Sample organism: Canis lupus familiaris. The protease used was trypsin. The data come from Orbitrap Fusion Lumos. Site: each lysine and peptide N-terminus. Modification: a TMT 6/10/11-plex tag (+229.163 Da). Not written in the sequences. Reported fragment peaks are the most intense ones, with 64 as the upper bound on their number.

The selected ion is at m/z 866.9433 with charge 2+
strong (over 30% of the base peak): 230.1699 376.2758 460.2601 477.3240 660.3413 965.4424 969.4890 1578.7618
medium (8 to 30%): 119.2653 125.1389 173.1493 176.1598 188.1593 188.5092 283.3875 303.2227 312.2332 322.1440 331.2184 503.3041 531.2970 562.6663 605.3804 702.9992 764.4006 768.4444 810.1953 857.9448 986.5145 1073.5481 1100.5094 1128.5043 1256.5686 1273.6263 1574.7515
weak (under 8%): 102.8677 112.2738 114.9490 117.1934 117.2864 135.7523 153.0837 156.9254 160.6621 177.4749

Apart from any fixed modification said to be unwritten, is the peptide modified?
Yes. Modification list: dioxidation on W6.

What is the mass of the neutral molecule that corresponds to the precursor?
The neutral mass is 1731.872 Da, from (m/z − 1.00728) × 2.

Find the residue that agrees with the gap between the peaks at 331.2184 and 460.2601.
A residue mass of 129.0426, that of glutamate (E), matches the observed gap of 129.0417.

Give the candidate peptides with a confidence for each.
TEAESW(diox)YQTK, 90%

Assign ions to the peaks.
230.1699 [tag ion], 303.2227 [a1], 331.2184 [b1], 376.2758 [y1], 460.2601 [b2], 477.3240 [y2], 503.3041 [a3], 531.2970 [b3], 605.3804 [y3], 660.3413 [b4], 768.4444 [y4], 857.9448 [parent-18(2+)], 965.4424 [b6], 969.4890 [y5-17], 986.5145 [y5], 1073.5481 [y6], 1100.5094 [a7], 1128.5043 [b7], 1256.5686 [b8], 1273.6263 [y8]

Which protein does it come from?
Keratin, type II cytoskeletal 5 (KRT5, P13647, Homo sapiens), residues 355 to 364; it is shared, with other genes numbering 1.

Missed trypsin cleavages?
There are none.